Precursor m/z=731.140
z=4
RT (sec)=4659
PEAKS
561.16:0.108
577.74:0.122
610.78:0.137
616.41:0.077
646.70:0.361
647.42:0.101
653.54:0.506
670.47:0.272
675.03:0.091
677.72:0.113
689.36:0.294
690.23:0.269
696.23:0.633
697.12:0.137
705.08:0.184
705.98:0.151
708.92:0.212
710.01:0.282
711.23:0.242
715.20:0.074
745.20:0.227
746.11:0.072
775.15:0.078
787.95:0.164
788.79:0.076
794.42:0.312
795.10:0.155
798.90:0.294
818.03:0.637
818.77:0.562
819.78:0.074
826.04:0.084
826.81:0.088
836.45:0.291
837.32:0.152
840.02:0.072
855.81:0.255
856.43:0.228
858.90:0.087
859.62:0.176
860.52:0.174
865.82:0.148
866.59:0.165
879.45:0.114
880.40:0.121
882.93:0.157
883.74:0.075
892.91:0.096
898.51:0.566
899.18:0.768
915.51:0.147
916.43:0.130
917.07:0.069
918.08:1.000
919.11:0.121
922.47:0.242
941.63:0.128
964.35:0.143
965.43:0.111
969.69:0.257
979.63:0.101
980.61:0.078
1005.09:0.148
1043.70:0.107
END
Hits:
* VHTAFERELHLLGVQVQQFQDVATR | 0.99
Chemical formula: C130H205N39O38; Explained intensity: 22%; Precursor neutral mass: 2920.531 Da; Residues whose order the peaks leave open: V1-L11, L12-G13, V14-V16, D21-R25
Fragment matches: 561.16 y5+; 653.54 b17+++; 689.36 y6+; 696.23 b18+++; 710.01 y12++; 795.10 y14++; 836.45 y7+; 837.32 y7+ 13C; 915.51 b16++; 964.35 y8+; 965.43 y8+ 13C; 979.63 b17++; 1043.70 b18++

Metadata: Enzymatic digestion was performed using trypsin. Precursors were fragmented using CID. Fragments were measured at unit resolution, so match them within 0.5 m/z.